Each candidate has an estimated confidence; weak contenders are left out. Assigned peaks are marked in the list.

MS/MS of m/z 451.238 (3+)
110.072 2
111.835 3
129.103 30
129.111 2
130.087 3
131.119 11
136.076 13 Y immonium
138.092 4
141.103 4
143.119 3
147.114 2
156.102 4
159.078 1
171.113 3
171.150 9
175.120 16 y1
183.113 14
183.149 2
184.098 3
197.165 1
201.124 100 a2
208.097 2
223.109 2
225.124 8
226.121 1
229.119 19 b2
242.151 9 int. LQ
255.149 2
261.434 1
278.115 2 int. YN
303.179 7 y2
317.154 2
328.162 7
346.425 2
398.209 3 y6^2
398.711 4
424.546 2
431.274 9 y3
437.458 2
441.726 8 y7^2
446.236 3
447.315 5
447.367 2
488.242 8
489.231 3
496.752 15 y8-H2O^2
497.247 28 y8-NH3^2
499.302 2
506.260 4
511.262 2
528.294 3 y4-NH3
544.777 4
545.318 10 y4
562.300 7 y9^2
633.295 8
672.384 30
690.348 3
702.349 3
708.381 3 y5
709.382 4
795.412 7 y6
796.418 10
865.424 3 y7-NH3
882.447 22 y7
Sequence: DLLQSSYNKQR - high, 99%
Modified residues: none
Chemical formula: C57H94N18O20
Bonds covered: 8 of 10
Protein's organism: Homo sapiens
Neutral mass: 1350.692 Da
Stretches of unproven order: D1-L2, L3-Q4

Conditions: The origin of the sample is Homo sapiens. Peptides were generated by digestion with trypsin. Precursors were fragmented using HCD.